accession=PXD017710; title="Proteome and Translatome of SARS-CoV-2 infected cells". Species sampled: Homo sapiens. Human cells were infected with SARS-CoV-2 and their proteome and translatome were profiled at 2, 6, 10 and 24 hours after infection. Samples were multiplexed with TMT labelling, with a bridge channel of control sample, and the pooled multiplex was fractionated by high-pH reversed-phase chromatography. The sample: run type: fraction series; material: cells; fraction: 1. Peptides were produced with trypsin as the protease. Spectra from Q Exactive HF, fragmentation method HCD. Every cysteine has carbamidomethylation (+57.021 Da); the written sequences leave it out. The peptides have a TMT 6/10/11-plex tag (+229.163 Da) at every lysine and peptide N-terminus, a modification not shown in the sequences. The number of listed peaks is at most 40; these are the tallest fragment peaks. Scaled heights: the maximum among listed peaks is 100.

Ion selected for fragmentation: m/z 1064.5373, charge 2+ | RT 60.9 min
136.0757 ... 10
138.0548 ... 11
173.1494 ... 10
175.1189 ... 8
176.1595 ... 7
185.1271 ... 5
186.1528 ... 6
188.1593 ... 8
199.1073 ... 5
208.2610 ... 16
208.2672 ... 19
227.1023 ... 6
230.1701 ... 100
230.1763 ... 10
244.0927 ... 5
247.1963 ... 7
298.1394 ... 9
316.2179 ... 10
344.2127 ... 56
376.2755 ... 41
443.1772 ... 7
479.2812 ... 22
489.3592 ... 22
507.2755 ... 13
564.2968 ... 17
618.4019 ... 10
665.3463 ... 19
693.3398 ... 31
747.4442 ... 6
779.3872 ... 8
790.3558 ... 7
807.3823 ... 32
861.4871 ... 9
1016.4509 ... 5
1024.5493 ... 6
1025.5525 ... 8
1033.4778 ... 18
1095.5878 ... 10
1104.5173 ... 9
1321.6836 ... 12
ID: NYGENPEAYNEELK
Reliability: near certain
Alternative assignments: none
PTMs: only the fixed ones
Precursor error: +3.5 ppm
Bond coverage: 12 of 13
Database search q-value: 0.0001
From protein: Tyrosine-protein phosphatase non-receptor type 23 (PTPN23, Q9H3S7)
Residues: 33-46
Stretches of unproven order: P6-E7
Fragment ions: whole tag at 230.17, b1 at 344.21, y1 at 376.28, b5 at 807.38, b4 at 693.34, y2 at 489.36, a2 at 479.28, a4 at 665.35, b7 at 1033.48, b3 at 564.30, b2 at 507.28, y9 at 1321.68, y7 at 1095.59, a1 at 316.22, Imm-Y at 136.08, y3 at 618.40, y5 at 861.49, internal PEA at 298.14, b8 at 1104.52, a5 at 779.39, b5-NH3 at 790.36, internal PE at 227.10, y6 at 1024.55, y4 at 747.44, b7-NH3 at 1016.45, internal PE-CO at 199.11, internal EN at 244.09